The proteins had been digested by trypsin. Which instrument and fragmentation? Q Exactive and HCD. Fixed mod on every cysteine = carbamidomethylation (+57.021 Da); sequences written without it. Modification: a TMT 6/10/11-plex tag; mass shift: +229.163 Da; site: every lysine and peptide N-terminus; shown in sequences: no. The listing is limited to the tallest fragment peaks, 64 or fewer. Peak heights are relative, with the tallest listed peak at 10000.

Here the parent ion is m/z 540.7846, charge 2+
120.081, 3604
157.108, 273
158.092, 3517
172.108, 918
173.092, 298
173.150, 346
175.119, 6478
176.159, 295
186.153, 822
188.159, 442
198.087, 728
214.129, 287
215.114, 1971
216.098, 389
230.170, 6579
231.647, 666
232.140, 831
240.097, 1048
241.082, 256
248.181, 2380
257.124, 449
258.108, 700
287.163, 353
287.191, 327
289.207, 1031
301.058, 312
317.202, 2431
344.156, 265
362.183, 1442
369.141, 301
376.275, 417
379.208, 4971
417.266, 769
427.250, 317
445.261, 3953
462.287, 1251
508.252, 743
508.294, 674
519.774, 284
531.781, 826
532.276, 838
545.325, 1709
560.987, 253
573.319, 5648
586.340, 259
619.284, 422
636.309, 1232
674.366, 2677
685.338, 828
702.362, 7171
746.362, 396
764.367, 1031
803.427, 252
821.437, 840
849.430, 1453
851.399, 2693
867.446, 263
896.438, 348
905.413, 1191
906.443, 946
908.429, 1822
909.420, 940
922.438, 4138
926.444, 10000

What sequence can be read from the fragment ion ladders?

In neutral form, the 2+ precursor at m/z 540.7846 has a mass of 1079.555 Da.

We read the y series from the C-terminus, starting from water plus a proton (19.018):
y1 175.119: +156.101 = R
y2 232.140: +57.021 = G
y3 379.208: +147.068 = F
y4 508.252: +129.044 = E
y5 636.309: +128.057 = Q
y6 764.367: +128.058 = Q
End of the y ladder to MH+: 316.19 = S with the terminal +229.16

b ions in order from the N-terminus, measured from a proton (1.007):
b1 317.202: +316.195 = S with the terminal +229.16
b2 445.261: +128.059 = Q
b3 573.319: +128.058 = Q
b4 702.362: +129.043 = E
b5 849.430: +147.068 = F
b6 906.443: +57.013 = G
Difference between MH+ less water and the last b ion: 156.11 = R

The match is SQQEFGR (calculated mass 1079.556 Da).

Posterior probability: 0.99
Peak identities: 120.081 -> imm F, 157.108 -> y1-H2O+, 158.092 -> y1-NH3+, 175.119 -> y1+, 214.129 -> y2-H2O+, 215.114 -> y2-NH3+, 230.170 -> whole tag, 232.140 -> y2+, 240.097 -> int QE-H2O, 257.124 -> int QQ, 258.108 -> int QE, 289.207 -> a1+, 317.202 -> b1+, 362.183 -> y3-NH3+, 379.208 -> y3+, 417.266 -> a2+, 427.250 -> b2-H2O+, 445.261 -> b2+, 508.252 -> y4+, 531.781 -> parent-H2O++, 532.276 -> parent-NH3++, 545.325 -> a3+, 573.319 -> b3+, 619.284 -> y5-NH3+, 636.309 -> y5+, 674.366 -> a4+, 685.338 -> b4-NH3+, 702.362 -> b4+, 746.362 -> y6-H2O+, 764.367 -> y6+, 821.437 -> a5+, 849.430 -> b5+, 906.443 -> b6+